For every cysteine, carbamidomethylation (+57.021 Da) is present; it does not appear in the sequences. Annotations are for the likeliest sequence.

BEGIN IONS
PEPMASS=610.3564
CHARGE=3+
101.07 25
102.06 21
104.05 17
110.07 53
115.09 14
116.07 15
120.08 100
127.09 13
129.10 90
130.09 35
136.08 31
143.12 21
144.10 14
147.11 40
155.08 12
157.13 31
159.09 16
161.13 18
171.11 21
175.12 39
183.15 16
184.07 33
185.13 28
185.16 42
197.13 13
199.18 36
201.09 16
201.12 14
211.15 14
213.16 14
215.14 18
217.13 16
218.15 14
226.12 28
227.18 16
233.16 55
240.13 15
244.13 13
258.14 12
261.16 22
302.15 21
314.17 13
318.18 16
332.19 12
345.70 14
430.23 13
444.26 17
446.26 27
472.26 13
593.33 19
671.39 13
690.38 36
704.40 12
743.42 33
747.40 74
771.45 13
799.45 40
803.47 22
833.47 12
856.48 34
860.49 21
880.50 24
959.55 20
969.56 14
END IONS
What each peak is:
ion	m/z
E immonium	102.06
F immonium	120.08
y1-H2O+	129.10
y1-NH3+	130.09
y1+	147.11
a2+	199.18
b2+	227.18
y2-H2O+	258.14
int GPF	302.15
int FGL	318.18
y6++	345.70
y4+	446.26
y5+	593.33
y6+	690.38
y7+	747.40
b16-NH3++	833.47
b8+	856.48
y8+	860.49
b9+	969.56
Best hit: ILDKGSIELLGPFGLEK
Confidence: strong, 90%
Modified residues: none | Chemical formula: C85H141N19O25 | Error: +7.0 ppm | Matched intensity: 40% | Bond coverage: 8 of 16 | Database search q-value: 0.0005 | Protein's organism: Neurospora crassa | Neutral mass: 1828.047 Da | Order not fixed by the main ion series: D3-E8, G14-E16

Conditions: Source species: Neurospora crassa. Conditions of this sample: strain: FGSC 2489; genotype: wild type; medium: Vogel's salts, pre-grown on 2% sucrose; treatment: D-galacturonic acid + L-rhamnose; dose: 1 mM each; time: 2 minute. Protease: trypsin. The experiment used Q Exactive as its mass spectrometer.